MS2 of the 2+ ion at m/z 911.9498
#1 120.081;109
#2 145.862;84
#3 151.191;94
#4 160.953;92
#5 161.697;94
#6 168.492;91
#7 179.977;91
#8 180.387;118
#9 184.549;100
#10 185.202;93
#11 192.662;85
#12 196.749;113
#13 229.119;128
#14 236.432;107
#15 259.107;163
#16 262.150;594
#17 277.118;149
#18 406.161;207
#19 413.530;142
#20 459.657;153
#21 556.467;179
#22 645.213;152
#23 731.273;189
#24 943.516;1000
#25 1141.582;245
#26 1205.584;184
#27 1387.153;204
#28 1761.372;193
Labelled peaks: 262.150 (y2), 943.516 (y9), 1205.584 (y11), 277.118 (b2), 406.161 (b3), 1141.582 (y11-CH4SO), 259.107 (b2-H2O), 229.119 (internal EV), 120.081 (Imm-F)
Rank 1: EFEVLDM(+15.99)PVTVAVDSR (90%)
Modified residues: oxidation on M7
Molecular formula: C79H127N19O28S
Calculated mass: 1821.8819 Da
Share of listed intensity explained: 54%
Bonds covered: 5 of 15
Protein: Fumarate hydratase class I (THSYN_24360, A0A2K8UDV4)
Residues: 468-483
Precursor neutral mass: 1821.885 Da
Residues whose order the peaks leave open: E1-F2, V4-L5, D6-M7, P8-D14, S15-R16

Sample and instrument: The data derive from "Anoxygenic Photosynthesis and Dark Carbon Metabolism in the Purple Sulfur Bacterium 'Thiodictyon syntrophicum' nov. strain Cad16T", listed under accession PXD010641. Sampled organism(s): Candidatus Thiodictyon syntrophicum str. Cad16. The sample: strain: Cad16T; genome: GCA_002813775.1; material: cells from in situ dialysis bag culture; medium: autotrophic Pfennig's medium II; setting: Lake Cadagno chemocline, in situ. Enzymatic digestion was performed using trypsin. The mass spectrometer used was Q Exactive, with HCD as the fragmentation method.